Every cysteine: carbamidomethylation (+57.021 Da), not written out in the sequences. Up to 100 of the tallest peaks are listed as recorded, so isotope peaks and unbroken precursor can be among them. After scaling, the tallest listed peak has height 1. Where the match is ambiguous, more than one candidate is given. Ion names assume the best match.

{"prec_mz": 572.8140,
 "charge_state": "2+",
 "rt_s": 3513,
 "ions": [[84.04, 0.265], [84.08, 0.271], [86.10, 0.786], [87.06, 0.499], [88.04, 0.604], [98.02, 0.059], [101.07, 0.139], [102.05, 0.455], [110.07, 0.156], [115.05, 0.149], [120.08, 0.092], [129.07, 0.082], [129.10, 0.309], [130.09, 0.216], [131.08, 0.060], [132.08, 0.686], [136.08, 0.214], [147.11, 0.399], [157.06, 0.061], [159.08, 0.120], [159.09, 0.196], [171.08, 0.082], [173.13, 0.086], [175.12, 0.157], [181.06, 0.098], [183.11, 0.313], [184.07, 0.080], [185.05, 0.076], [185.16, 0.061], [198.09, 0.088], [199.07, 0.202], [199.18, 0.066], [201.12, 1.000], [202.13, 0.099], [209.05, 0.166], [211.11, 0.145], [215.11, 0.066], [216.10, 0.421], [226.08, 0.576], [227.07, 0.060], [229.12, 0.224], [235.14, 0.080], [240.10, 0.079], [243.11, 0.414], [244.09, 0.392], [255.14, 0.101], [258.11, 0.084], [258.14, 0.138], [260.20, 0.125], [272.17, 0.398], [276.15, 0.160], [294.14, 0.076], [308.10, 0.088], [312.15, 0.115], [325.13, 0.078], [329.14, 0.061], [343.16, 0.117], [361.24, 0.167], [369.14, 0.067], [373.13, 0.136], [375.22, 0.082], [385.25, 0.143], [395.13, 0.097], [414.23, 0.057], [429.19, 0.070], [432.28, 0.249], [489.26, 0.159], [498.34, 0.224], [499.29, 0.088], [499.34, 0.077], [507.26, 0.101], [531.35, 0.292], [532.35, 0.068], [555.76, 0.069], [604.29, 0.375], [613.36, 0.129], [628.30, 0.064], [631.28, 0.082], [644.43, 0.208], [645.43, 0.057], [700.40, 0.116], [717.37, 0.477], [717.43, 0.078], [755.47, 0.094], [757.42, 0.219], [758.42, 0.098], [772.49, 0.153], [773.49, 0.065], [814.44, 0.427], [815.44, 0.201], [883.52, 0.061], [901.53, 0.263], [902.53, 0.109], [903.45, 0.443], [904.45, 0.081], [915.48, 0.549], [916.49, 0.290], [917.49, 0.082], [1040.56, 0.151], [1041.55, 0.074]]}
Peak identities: {"147.11": "y1 +K", "260.20": "y2 +L", "361.24": "y3 +T", "432.28": "y4 +A", "531.35": "y5 +V", "644.43": "y6 +I", "772.49": "y7 +Q", "901.53": "y8 +E", "244.09": "b2 +NE", "373.13": "b3 +E", "129.10": "y1-H2O", "130.09": "y1-NH3", "755.47": "y7-NH3", "883.52": "y8-H2O", "226.08": "b2-H2O", "227.07": "b2-NH3", "87.06": "a1", "216.10": "a2", "84.04": "imm E-H2O", "84.08": "imm K-NH3", "86.10": "imm L/I", "101.07": "imm Q", "102.05": "imm E", "532.35": "y5 isotope", "645.43": "y6 isotope", "773.49": "y7 isotope", "902.53": "y8 isotope"}
Candidate: NEEQIVATLK - 99%
Cleavages seen: 8 of 9; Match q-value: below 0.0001; Source protein: Pre-mRNA-processing factor 19 (PRPF19, A0A671WYI7); Protein positions: 253-262; Organism: Sparus aurata; Order not fixed by the main ion series: N1-E2
Likely co-fragmented peptide: NQWIDNVEK (2+), giving b2 243.11, y2 276.15, y3 375.22, b3 429.19, y4 489.26, y5 604.29, y6 717.37, y7 903.45

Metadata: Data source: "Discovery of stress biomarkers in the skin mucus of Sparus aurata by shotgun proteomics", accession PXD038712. Source species: Sparus aurata. Conditions of this sample: material: skin mucus; treatment: repeated net-handling. Protease: trypsin. The spectra were recorded on Q Exactive.